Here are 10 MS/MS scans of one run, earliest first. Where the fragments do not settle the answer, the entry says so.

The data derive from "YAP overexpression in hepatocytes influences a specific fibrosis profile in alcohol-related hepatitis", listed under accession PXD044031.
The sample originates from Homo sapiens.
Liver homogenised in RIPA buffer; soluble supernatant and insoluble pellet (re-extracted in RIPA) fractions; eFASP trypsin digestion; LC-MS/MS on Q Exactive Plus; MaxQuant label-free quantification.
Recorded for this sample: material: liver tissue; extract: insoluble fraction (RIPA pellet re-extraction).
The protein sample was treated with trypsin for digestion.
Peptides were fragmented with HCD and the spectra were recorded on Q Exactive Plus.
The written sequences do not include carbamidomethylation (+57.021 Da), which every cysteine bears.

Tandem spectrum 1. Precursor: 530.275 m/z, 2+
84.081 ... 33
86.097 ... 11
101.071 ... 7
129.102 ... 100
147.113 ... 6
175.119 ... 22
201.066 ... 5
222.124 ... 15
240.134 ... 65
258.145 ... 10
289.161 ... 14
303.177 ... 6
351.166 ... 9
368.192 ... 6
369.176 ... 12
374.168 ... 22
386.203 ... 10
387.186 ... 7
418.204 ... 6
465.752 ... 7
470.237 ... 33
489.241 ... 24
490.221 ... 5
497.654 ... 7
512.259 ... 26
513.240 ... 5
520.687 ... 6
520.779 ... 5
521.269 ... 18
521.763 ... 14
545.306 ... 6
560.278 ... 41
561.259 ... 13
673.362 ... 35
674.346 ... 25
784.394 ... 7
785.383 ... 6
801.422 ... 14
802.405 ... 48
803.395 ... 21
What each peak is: 175.119 [y1], 289.161 [y2], 418.204 [y3], 489.241 [y4], 560.278 [y5], 673.362 [y6], 802.405 [y7], 465.752 [y8^2], 258.145 [b2], 387.186 [b3], 784.394 [y7-18], 785.383 [y7-17], 240.134 [b2-18], 369.176 [b3-18], 521.269 [precursor-18^2], 521.763 [precursor-17^2], 84.081 [immonium K-17], 86.097 [immonium L/I]
Sequences that fit:
1. EKQ(deam)LAAENR (0.70)
2. anything else (0.30)
Precursor neutral mass: 1058.535 Da

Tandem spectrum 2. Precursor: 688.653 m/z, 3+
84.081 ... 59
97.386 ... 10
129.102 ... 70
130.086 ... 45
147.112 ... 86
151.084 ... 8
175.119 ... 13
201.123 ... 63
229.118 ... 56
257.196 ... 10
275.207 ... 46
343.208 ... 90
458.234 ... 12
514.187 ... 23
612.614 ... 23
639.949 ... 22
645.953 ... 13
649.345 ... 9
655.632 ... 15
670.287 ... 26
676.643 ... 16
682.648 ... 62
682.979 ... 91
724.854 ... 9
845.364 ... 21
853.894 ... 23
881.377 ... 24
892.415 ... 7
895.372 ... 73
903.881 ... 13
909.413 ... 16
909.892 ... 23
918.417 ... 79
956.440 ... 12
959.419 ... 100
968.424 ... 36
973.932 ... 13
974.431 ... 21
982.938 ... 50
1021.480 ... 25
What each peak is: 147.112 [y1], 275.207 [y2], 724.854 [y11^2], 853.894 [y13^2], 918.417 [y14^2], 612.614 [y14^3], 982.938 [y15^2], 655.632 [y15^3], 229.118 [b2], 895.372 [b14^2], 959.419 [b15^2], 129.102 [y1-18], 130.086 [y1-17], 257.196 [y2-18], 909.413 [y14-18^2], 973.932 [y15-18^2], 974.431 [y15-17^2], 201.123 [a2], 682.648 [precursor-18^3], 682.979 [precursor-17^3], 84.081 [immonium K-17]
Sequences that fit:
1. VEEEEERCQHLQAEKK with a sodium ion in place of a proton (+21.982 Da); the site is not settled (0.40)
2. anything else (0.60)
Precursor neutral mass: 2062.937 Da

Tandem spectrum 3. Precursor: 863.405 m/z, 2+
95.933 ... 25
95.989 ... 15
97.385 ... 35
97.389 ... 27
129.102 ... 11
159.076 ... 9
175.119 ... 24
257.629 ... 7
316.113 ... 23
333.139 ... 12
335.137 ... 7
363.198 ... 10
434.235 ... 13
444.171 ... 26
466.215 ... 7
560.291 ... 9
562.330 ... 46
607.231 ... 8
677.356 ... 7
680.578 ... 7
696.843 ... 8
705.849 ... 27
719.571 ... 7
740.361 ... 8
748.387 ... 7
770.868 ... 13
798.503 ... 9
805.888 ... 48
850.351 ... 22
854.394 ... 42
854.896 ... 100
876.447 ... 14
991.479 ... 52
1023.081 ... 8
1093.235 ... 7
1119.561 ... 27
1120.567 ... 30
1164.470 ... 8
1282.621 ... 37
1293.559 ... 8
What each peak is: 175.119 [y1], 363.198 [y3], 434.235 [y4], 562.330 [y5], 677.356 [y6], 748.387 [y7], 876.447 [y8], 991.479 [y9], 1119.561 [y10], 560.291 [y10^2], 1282.621 [y11], 705.849 [y12^2], 805.888 [y14^2], 316.113 [b3], 444.171 [b4], 607.231 [b5], 850.351 [b7], 1164.470 [b10], 696.843 [y12-18^2], 159.076 [a2], 854.394 [precursor-18^2], 854.896 [precursor-17^2], 1120.567 [y10 iso1]
Sequences that fit:
1. N(deam)AEQYKDQADKASTR (0.99)
Precursor neutral mass: 1724.795 Da
Residues whose order the peaks leave open: A2-E3, S13-T14

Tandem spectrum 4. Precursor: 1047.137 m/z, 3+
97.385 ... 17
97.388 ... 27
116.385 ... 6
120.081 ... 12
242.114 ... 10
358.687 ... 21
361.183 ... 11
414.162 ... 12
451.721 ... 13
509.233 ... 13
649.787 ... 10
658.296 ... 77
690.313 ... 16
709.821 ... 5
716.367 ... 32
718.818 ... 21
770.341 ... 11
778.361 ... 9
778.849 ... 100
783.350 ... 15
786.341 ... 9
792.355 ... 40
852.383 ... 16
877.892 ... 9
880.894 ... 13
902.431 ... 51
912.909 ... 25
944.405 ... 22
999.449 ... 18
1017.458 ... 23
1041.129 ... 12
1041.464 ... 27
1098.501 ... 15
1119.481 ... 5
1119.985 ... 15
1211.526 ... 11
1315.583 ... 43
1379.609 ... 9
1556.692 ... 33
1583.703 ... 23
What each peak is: 1211.526 [y24^2], 1017.458 [y30^3], 912.909 [b19^2], 1379.609 [b14-18], 690.313 [b14-18^2], 120.081 [immonium F]
Sequences that fit:
1. SDEAAELCGRPGPGATSAPAACATASQFACR picked at isotope +2 (0.30)
2. anything else (0.70)
Precursor neutral mass: 3138.389 Da (M+2 peak)

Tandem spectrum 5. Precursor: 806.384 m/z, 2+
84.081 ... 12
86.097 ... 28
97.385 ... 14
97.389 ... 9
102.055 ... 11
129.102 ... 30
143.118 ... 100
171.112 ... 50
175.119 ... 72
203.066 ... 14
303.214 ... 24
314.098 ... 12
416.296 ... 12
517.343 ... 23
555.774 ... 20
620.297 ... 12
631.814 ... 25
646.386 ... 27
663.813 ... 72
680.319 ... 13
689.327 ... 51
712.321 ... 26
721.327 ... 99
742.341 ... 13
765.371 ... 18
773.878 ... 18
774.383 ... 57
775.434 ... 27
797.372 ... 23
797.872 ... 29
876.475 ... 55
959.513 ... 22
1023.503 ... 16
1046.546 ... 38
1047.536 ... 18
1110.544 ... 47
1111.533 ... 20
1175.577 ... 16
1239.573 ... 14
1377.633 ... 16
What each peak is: 175.119 [y1], 303.214 [y2], 416.296 [y3], 517.343 [y4], 646.386 [y5], 775.434 [y6], 876.475 [y7], 1023.503 [y8], 1110.544 [y9], 555.774 [y9^2], 620.297 [y10^2], 663.813 [y11^2], 721.327 [y12^2], 171.112 [b2], 959.513 [y8-64], 1046.546 [y9-64], 631.814 [y11-64^2], 689.327 [y12-64^2], 712.321 [y12-18^2], 143.118 [a2], 774.383 [precursor-64^2], 797.372 [precursor-18^2], 797.872 [precursor-17^2], 203.066 [N(deam)S internal], 84.081 [immonium K-17], 86.097 [immonium L/I], 102.055 [immonium E]
Sequences that fit:
1. GLN(deam)SESM(ox)TEETLKR (0.95)
Precursor neutral mass: 1610.753 Da
Residues whose order the peaks leave open: G1-L2

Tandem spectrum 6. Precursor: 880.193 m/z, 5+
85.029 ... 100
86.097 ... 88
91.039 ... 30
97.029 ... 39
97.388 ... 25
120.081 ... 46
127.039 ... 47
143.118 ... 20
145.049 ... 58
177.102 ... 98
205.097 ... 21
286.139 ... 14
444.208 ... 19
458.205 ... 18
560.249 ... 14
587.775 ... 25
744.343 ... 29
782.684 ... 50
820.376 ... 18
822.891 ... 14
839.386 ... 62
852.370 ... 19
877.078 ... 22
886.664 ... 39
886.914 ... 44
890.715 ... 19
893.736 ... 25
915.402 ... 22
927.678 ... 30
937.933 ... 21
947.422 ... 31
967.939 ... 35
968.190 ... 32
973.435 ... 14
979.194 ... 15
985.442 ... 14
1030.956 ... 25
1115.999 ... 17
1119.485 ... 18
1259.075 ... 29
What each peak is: 1119.485 [y9], 560.249 [y9^2], 286.139 [b3], 820.376 [b7], 915.402 [y8-18], 458.205 [y8-18^2], 143.118 [a2], 86.097 [immonium L/I]
Sequences that fit:
1. GLDYENKDWCPELEELHYQAAWRNMQWDHCTSVSK picked at isotope +1 (0.55)
2. anything else (0.45)
Precursor neutral mass: 4395.929 Da (M+1 peak)

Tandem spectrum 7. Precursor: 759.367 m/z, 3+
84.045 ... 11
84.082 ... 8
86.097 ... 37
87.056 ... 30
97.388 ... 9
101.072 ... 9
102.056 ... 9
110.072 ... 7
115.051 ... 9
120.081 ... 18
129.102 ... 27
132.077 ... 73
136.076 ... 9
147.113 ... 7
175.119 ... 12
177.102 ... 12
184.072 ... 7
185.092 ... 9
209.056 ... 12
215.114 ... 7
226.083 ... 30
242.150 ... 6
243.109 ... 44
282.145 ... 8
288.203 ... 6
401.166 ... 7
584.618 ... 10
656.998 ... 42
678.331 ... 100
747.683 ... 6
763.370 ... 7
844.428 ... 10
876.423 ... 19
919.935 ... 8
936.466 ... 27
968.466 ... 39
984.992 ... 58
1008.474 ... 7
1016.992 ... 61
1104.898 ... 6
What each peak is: 175.119 [y1], 763.370 [y13^2], 876.423 [y15^2], 919.935 [y16^2], 968.466 [y17^2], 1016.992 [y18^2], 678.331 [y18^3], 243.109 [b2], 844.428 [y15-64^2], 936.466 [y17-64^2], 984.992 [y18-64^2], 1008.474 [y18-17^2], 226.083 [b2-17], 87.056 [a1], 215.114 [a2], 282.145 [PPS internal], 84.045 [immonium E-18], 101.072 [immonium Q], 102.056 [immonium E], 120.081 [immonium F]
Sequences that fit:
1. NQPPSPEFVARPVGVCSM(ox)MR picked at isotope +1 (0.40)
2. NQPPSPEFVARPVGVCSMM(ox)R picked at isotope +1 (0.35)
3. NQPPSPEFVARP(ox)VGVCSMMR picked at isotope +1 (0.10)
4. anything else (0.15)
Precursor neutral mass: 2275.079 Da (M+1 peak)

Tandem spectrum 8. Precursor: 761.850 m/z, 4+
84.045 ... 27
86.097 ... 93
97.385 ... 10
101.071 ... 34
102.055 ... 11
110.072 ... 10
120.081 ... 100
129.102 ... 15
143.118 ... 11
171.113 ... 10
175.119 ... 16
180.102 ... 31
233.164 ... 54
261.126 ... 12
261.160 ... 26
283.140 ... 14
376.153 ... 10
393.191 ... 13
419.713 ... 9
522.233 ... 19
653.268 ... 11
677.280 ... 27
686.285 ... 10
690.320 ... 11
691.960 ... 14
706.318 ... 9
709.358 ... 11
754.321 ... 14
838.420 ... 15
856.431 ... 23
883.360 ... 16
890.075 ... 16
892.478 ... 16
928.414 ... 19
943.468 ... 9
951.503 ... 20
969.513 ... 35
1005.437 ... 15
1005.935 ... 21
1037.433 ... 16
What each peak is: no assignments
Sequences that fit: not identified
Precursor neutral mass: 3043.371 Da

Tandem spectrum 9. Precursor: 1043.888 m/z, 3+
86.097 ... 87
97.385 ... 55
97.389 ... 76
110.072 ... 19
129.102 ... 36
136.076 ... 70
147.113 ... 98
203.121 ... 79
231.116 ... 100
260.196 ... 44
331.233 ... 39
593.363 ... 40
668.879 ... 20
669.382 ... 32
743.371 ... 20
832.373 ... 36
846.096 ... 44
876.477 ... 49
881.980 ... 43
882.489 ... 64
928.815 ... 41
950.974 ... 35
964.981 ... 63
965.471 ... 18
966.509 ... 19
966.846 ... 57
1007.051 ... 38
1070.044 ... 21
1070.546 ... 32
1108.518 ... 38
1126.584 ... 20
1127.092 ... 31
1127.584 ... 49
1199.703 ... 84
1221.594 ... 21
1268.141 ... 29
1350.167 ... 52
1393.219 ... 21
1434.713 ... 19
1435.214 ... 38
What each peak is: 147.113 [y1], 260.196 [y2], 331.233 [y3], 593.363 [y5], 876.477 [y8], 1199.703 [y11], 668.879 [y12^2], 881.980 [y16^2], 1007.051 [y18^2], 928.815 [y25^3], 966.509 [y26^3], 231.116 [b2], 743.371 [b7], 964.981 [b17^2], 1070.044 [b19^2], 1126.584 [b20^2], 1268.141 [b23^2], 1434.713 [b26^2], 129.102 [y1-18], 1127.092 [y20-17^2], 203.121 [a2], 86.097 [immonium L/I], 110.072 [immonium H], 136.076 [immonium Y], 669.382 [y12^2 iso1], 882.489 [y16^2 iso1], 966.846 [y26^3 iso1], 1070.546 [b19^2 iso1], 1127.584 [y20-17^2 iso1], 1435.214 [b26^2 iso1]
Sequences that fit:
1. VMIGENVDEKHLPTLDHPIIPADYVAIK picked at isotope +2 (0.90)
Precursor neutral mass: 3128.642 Da (M+2 peak)
Residues whose order the peaks leave open: V1-M2, G4-V7, D8-K10, H11-L12, P13-D16, P18-I19, P21-D23, Y24-V25

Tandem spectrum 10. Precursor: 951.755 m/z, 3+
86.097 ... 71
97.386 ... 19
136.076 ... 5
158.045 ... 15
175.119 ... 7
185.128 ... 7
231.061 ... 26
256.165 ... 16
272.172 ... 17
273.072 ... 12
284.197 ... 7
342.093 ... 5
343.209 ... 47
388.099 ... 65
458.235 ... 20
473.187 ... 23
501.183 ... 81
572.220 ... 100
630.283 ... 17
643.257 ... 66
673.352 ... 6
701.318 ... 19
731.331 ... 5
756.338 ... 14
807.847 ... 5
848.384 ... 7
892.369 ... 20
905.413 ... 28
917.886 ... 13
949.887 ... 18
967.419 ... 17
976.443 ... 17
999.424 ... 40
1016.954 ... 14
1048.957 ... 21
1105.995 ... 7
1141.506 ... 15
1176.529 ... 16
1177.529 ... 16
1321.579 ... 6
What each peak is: 175.119 [y1], 272.172 [y2], 343.209 [y3], 458.235 [y4], 630.283 [y6], 731.331 [b7], 643.257 [b6-17], 284.197 [ALV internal], 86.097 [immonium L/I]
Sequences that fit:
1. TDNELSALVVDNGSGMCKAGFGGDDAPR (0.60)
2. anything else (0.40)
Precursor neutral mass: 2852.243 Da